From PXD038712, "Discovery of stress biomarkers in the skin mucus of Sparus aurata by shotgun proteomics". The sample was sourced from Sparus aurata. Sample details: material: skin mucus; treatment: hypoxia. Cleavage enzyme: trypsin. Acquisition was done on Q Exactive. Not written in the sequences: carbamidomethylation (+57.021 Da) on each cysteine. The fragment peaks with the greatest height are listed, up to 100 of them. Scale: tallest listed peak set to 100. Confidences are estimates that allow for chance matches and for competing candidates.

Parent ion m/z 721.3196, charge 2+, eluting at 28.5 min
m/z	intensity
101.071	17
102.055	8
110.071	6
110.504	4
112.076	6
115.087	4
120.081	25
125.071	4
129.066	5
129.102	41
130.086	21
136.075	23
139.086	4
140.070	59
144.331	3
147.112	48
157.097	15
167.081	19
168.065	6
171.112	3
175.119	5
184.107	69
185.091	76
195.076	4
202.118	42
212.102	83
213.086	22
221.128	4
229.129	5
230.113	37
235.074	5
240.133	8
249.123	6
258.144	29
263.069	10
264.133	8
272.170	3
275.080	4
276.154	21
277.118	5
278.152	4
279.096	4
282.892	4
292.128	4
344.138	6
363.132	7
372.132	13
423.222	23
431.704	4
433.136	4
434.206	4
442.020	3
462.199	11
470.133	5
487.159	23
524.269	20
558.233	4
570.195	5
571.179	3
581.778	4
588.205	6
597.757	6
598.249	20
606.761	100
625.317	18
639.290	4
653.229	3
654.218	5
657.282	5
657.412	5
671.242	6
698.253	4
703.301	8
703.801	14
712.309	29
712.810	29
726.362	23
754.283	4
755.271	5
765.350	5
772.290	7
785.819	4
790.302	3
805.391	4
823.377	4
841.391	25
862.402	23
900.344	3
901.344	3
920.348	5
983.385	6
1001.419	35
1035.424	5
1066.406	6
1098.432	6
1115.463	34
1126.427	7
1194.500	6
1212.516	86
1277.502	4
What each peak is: 147.11 is y1, 276.15 is y2, 423.22 is y3, 524.27 is y4, 625.32 is y5, 726.36 is y6, 841.39 is y7, 1001.42 is y8, 1115.46 is y9, 558.23 is y9++, 1212.52 is y10, 606.76 is y10++, 657.28 is y11++, 230.11 is b2, 129.10 is y1-H2O, 130.09 is y1-NH3, 258.14 is y2-H2O, 823.38 is y7-H2O, 1098.43 is y9-NH3, 1194.50 is y10-H2O, 597.76 is y10-H2O++, 598.25 is y10-NH3++, 212.10 is b2-H2O, 213.09 is b2-NH3, 698.25 is b6-H2O, 900.34 is b8-H2O, 1277.50 is b11-H2O, 101.07 is a1, 202.12 is a2, 712.31 is prec-H2O++, 221.13 is TF-CO internal, 249.12 is TF internal, 275.08 is NC internal, 277.12 is FE internal, 372.13 is PNC internal, 487.16 is PNCD internal, 588.21 is PNCDT internal, 102.06 is Imm-E, 120.08 is Imm-F, 712.81 is prec-H2O++ isotope, 901.34 is b8-H2O isotope
Match: QTPNCDTTTFEK, probability 0.99
Elemental formula: C59H92N16O24S; Calculated monoisotopic mass: 1440.6191 Da; Error: +3.8 ppm; Explained intensity: 63%; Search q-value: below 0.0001; Observed mass: 1440.625 Da; Residues the ladder does not order: none